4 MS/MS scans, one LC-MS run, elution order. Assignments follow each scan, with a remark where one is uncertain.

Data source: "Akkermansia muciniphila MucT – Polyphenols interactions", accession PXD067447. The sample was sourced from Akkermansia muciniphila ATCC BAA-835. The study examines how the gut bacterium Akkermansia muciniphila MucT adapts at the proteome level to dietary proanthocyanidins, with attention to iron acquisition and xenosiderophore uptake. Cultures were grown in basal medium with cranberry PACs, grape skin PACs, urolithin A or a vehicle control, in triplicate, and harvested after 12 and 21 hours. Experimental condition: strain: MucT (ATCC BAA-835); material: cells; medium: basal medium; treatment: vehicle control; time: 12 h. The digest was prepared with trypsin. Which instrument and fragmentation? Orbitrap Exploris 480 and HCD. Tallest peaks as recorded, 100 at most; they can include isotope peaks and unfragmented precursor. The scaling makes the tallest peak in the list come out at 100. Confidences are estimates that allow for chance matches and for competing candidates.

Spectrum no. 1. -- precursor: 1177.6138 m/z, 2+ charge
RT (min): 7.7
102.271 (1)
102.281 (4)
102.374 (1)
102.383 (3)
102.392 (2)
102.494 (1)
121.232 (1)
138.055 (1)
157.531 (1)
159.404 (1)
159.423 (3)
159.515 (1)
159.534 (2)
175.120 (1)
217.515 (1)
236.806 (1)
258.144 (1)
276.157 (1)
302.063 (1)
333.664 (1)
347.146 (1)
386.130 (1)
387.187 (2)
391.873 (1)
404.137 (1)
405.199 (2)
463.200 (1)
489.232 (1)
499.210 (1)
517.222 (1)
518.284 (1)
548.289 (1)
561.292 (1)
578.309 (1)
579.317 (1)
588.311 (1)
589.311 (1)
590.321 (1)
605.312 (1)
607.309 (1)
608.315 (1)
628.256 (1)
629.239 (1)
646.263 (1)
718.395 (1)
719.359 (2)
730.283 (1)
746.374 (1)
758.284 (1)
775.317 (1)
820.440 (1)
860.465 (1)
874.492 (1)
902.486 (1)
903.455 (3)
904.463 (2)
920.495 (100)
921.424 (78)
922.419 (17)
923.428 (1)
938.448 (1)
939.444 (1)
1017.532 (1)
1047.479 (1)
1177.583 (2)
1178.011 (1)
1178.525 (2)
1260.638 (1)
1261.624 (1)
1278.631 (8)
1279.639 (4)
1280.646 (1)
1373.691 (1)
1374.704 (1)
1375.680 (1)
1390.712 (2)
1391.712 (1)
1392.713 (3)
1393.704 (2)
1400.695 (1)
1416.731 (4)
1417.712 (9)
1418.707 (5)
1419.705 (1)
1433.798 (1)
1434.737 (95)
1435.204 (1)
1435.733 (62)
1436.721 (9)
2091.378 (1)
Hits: unidentified

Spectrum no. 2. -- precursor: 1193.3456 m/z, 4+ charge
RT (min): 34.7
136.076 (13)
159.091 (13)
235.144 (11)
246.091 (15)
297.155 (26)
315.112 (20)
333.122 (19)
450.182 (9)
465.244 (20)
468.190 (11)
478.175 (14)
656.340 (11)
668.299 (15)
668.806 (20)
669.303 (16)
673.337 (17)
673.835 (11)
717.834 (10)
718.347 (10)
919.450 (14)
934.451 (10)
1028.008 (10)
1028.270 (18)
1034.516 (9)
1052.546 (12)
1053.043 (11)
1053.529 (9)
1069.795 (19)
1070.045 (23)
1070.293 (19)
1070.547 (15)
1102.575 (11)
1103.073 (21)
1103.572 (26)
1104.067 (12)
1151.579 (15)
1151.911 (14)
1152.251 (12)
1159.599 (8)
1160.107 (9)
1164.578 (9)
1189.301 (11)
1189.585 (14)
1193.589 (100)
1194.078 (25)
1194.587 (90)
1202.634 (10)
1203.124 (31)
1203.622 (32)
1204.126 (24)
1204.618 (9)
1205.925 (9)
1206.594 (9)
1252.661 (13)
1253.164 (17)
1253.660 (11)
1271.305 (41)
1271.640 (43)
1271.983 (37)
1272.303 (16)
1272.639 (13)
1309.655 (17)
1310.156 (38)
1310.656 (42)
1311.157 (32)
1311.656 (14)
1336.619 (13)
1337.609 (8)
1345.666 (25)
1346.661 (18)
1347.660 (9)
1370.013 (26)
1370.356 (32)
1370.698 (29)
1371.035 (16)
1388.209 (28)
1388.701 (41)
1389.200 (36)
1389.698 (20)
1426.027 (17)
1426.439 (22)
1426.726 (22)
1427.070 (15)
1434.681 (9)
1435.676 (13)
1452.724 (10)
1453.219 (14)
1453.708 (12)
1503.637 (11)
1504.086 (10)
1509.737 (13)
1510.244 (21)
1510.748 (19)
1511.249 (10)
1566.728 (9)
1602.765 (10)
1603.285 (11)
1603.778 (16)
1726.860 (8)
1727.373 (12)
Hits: unknown

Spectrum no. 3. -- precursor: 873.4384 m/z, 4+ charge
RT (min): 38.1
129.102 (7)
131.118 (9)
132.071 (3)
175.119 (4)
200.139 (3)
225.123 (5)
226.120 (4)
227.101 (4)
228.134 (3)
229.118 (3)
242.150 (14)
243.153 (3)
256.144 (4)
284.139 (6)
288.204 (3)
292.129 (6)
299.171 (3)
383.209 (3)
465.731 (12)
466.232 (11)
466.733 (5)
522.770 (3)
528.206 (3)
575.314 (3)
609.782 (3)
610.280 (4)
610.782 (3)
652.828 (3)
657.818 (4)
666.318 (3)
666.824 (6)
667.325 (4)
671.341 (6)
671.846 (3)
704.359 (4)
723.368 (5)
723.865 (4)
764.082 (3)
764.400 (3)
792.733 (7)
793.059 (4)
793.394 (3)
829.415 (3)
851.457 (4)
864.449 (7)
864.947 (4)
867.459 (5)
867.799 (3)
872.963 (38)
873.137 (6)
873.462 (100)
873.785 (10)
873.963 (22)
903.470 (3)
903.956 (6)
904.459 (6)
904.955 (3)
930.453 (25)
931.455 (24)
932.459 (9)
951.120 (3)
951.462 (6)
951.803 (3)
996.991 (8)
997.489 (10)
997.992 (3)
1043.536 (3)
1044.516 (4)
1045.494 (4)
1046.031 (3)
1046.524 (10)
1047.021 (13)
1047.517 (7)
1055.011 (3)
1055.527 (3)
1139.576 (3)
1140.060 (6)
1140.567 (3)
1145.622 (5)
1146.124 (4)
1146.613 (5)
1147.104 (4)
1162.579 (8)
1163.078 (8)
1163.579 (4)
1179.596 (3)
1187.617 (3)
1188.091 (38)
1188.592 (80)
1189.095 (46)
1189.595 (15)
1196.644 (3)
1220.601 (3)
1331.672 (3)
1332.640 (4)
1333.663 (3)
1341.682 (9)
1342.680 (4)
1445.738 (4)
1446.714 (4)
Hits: not identified

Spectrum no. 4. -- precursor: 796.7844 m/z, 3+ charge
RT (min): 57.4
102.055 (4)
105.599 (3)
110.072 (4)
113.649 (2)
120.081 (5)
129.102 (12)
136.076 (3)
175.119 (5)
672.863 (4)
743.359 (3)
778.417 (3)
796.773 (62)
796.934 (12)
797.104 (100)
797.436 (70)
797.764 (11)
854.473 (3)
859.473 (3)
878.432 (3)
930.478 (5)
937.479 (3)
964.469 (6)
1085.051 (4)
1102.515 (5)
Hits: unassigned